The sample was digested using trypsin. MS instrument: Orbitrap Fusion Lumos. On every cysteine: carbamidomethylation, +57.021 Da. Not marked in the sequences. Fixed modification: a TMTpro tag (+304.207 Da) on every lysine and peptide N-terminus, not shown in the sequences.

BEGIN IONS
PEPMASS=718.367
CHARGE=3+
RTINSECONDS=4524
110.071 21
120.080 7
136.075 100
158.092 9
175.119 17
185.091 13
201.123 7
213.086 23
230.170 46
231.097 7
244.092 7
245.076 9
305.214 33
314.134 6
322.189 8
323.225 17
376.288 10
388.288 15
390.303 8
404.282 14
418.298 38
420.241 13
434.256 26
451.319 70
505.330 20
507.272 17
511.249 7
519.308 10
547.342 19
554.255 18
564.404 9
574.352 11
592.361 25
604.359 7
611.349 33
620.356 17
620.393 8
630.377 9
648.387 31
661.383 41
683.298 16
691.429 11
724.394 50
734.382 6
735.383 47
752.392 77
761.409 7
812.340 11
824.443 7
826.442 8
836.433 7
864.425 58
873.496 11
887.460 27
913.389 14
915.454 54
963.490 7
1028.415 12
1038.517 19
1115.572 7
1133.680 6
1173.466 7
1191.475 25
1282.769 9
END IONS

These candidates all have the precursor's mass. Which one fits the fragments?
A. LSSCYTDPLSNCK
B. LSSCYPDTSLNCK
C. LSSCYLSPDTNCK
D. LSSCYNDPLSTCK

C = LSSCYLSPDTNCK. In terms of matched b and y ions, the counts are 7 for A, 7 for B, 10 for C and 7 for D.

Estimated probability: 99%
What each peak is: {"451.319": "y1", "611.349": "y2", "826.442": "y4", "1038.517": "y6", "418.298": "b1", "505.330": "b2", "592.361": "b3", "752.392": "b4", "915.454": "b5", "1115.572": "b7", "511.249": "y6-NH3^2", "574.352": "b3-H2O", "734.382": "b4-H2O", "390.303": "a1", "724.394": "a4", "887.460": "a5", "314.134": "PDT internal", "136.075": "Imm-Y", "305.214": "intact tag"}
Looks chimeric with: DSIDEVYDTEEYSER (3+, m/z 718.66): y1 175.119, b2 507.272, y4 554.255, b3 620.356, y5 683.298, b4 735.383, y6 812.340, b5 864.425, y7 913.389, b6 963.490, y8 1028.415, y9 1191.475